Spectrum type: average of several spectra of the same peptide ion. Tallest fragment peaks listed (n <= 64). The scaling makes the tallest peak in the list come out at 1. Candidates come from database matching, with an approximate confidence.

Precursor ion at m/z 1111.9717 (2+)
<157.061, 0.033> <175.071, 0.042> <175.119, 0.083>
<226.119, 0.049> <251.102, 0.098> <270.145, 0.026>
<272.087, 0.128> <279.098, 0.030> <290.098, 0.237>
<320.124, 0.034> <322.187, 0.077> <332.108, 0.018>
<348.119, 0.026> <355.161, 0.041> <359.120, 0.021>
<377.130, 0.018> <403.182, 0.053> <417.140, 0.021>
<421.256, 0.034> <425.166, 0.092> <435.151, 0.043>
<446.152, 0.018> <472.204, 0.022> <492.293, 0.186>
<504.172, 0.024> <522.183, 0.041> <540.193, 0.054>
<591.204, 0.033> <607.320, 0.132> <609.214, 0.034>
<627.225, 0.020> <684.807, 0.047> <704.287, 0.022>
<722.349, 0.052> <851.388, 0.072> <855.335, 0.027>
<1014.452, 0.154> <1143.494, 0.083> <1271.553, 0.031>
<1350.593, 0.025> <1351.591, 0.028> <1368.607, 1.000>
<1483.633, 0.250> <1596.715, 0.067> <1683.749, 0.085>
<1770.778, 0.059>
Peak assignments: 157.06 is b2-H2O, 175.07 is b2, 175.12 is y1, 226.12 is int(PQ), 251.10 is int(YS), 272.09 is b3-H2O, 279.10 is int(DY), 290.10 is b3, 322.19 is y2, 355.16 is int(PQE), 403.18 is int(SSLD), 421.26 is y3, 435.15 is b4-H2O, 492.29 is y4, 522.18 is b5-H2O, 540.19 is b5, 607.32 is y5, 609.21 is b6-H2O, 627.23 is b6, 684.81 is y11++, 722.35 is y6, 851.39 is y7, 855.34 is b8, 1014.45 is y8, 1143.49 is y9, 1271.55 is y10, 1350.59 is y11-H2O, 1351.59 is y11-NH3, 1368.61 is y11, 1483.63 is y12, 1596.72 is y13, 1683.75 is y14, 1770.78 is y15
Possible identities: {"SSDYSSLDPQEYEDDAVFR": 0.99}
Mods: none | Formula: C95H135N23O39 | Calculated mass: 2221.9288 Da | Share of listed intensity explained: 90% | Bond coverage: 17 of 18 | Source protein: Bifunctional glutathionylspermidine synthetase/amidase (gss, P0AES0) | Taxon: Escherichia coli

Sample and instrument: Sample: Escherichia coli. Fragmentation = HCD.